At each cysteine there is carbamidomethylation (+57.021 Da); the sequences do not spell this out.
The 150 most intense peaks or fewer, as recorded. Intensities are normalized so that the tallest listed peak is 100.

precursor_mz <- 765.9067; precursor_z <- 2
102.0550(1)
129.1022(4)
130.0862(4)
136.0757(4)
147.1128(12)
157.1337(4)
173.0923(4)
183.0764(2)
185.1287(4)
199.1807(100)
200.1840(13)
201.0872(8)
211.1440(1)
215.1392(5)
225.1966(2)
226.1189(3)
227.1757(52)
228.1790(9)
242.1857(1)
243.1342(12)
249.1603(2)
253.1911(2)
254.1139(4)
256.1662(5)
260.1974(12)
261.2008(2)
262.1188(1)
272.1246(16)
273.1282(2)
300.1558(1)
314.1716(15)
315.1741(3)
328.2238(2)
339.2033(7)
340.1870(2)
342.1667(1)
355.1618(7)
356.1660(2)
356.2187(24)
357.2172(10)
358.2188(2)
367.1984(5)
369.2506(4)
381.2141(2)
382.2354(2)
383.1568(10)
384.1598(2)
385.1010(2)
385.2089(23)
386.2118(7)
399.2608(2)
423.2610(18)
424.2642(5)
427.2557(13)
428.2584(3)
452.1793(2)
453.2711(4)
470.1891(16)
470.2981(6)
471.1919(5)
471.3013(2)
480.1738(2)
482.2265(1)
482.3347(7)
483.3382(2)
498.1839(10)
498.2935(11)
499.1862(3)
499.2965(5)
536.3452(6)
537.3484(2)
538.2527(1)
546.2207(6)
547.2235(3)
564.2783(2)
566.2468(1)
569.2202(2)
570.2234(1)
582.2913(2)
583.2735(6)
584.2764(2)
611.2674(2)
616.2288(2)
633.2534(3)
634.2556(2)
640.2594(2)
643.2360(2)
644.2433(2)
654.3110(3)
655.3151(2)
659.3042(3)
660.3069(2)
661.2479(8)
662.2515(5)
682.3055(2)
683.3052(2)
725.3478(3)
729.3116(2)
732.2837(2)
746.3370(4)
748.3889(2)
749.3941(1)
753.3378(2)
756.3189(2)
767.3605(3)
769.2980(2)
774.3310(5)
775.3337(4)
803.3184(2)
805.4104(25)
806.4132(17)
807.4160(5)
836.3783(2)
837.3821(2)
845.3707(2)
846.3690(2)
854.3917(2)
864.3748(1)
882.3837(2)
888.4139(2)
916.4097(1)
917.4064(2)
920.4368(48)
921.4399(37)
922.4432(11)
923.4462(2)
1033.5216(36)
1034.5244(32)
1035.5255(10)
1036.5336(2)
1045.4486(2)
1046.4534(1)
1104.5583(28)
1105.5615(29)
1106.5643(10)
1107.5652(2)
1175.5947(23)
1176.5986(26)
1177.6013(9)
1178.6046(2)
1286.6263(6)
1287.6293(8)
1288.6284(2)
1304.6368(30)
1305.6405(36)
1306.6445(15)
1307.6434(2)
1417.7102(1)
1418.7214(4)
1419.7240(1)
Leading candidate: IIEAAIDGN[-17.0265]DIYLK
Probability: 0.35
Other contenders: IIEAALDGN[-17.0265]DIYLK (prob. 0.35)
The I/L forms fit the peaks equally well.
Neutral mass: 1529.799 Da
Matched peaks (top candidate): Imm-E 102.0550, y(1)-H2O+ 129.1022, y(1)-NH3+ 130.0862, Imm-Y 136.0757, y(1)+ 147.1128, internal AI-CO 157.1337, internal EA-CO 173.0923, internal EA-H2O 183.0764, internal AI 185.1287, a(2)+ 199.1807, a(2)+ isotope 200.1840, internal EA 201.0872, internal IE-CO 215.1392, b(2)+ 227.1757, b(2)+ isotope 228.1790, y(2)-H2O+ 242.1857, internal IE 243.1342, internal EAA-H2O 254.1139, internal AAI 256.1662, y(2)+ 260.1974, y(2)+ isotope 261.2008, internal EAA 272.1246, internal EAA isotope 273.1282, internal AID 300.1558, internal IEA 314.1716, internal IEA isotope 315.1741, a(3)+ 328.2238, b(3)+ 356.2187, internal IDGN[-17.0265] 383.1568, internal IDGN[-17.0265] isotope 384.1598, internal DGN[-17.0265]D 385.1010, internal IEAA 385.2089, internal IEAA isotope 386.2118, a(4)+ 399.2608, y(3)+ 423.2610, y(3)+ isotope 424.2642, b(4)+ 427.2557, b(4)+ isotope 428.2584, a(5)+ 470.2981, a(5)+ isotope 471.3013, b(5)+ 498.2935, b(5)+ isotope 499.2965, y(4)+ 536.3452, y(4)+ isotope 537.3484, y(6)+ 748.3889, y(6)+ isotope 749.3941, y(7)+ 805.4104, y(7)+ isotope 806.4132, y(7)+ 2nd isotope 807.4160, y(8)+ 920.4368, y(8)+ isotope 921.4399, y(8)+ 2nd isotope 922.4432, y(8)+ 3rd isotope 923.4462, y(9)+ 1033.5216, y(9)+ isotope 1034.5244, y(9)+ 2nd isotope 1035.5255, y(9)+ 3rd isotope 1036.5336, y(10)+ 1104.5583, y(10)+ isotope 1105.5615, y(10)+ 2nd isotope 1106.5643, y(10)+ 3rd isotope 1107.5652, y(11)+ 1175.5947, y(11)+ isotope 1176.5986, y(11)+ 2nd isotope 1177.6013, y(11)+ 3rd isotope 1178.6046, y(12)-H2O+ 1286.6263, y(12)-H2O+ isotope 1287.6293, y(12)-H2O+ 2nd isotope 1288.6284, y(12)+ 1304.6368, y(12)+ isotope 1305.6405, y(12)+ 2nd isotope 1306.6445, y(12)+ 3rd isotope 1307.6434

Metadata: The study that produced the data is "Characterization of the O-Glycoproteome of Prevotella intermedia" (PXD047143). Species: Prevotella intermedia ATCC 25611 = DSM 20706. The sample: strain: ATCC 25611. Proteins were cut into peptides with trypsin. These spectra were measured on Orbitrap Fusion Lumos.